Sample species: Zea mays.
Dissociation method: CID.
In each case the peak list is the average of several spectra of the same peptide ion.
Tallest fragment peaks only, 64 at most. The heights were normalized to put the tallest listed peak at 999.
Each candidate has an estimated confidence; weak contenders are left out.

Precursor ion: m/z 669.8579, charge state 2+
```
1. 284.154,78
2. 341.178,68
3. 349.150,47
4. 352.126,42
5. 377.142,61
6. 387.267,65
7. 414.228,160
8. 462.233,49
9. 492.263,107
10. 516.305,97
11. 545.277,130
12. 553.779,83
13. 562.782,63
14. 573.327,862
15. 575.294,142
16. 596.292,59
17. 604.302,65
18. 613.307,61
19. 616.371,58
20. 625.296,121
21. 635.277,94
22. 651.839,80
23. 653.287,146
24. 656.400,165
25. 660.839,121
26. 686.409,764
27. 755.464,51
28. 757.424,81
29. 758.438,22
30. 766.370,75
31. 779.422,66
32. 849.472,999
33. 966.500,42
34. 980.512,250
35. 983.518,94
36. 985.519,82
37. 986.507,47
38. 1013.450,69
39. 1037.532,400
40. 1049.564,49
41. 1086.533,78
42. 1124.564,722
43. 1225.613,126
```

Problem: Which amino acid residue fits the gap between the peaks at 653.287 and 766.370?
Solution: The step is 113.083; leucine or isoleucine (L/I) has residue mass 113.084 and matches it.

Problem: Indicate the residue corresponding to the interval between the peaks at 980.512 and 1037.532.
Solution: The step is 57.020; glycine (G) has residue mass 57.021 and matches it.

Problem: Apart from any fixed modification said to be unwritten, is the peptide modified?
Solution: No.

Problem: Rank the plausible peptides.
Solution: LTSGMYLGEIVR 99%

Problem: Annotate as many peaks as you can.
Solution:
- 284.154: b3-H2O
- 341.178: b4-H2O
- 352.126: int. GMY
- 377.142: int. TSGM
- 387.267: y3
- 516.305: y4
- 553.779: y10-H2O^2
- 562.782: y10^2
- 573.327: y5
- 604.302: y11-H2O^2
- 613.307: y11^2
- 625.296: a6
- 635.277: b6-H2O
- 653.287: b6
- 660.839: precursor-H2O^2
- 686.409: y6
- 766.370: b7
- 849.472: y7
- 980.512: y8
- 1037.532: y9
- 1124.564: y10
- 1225.613: y11

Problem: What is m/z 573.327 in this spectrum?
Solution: Ion y5 is the peak at m/z 573.327: the last 5 residues (GEIVR), charge 1+.

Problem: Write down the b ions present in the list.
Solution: b6 and b7.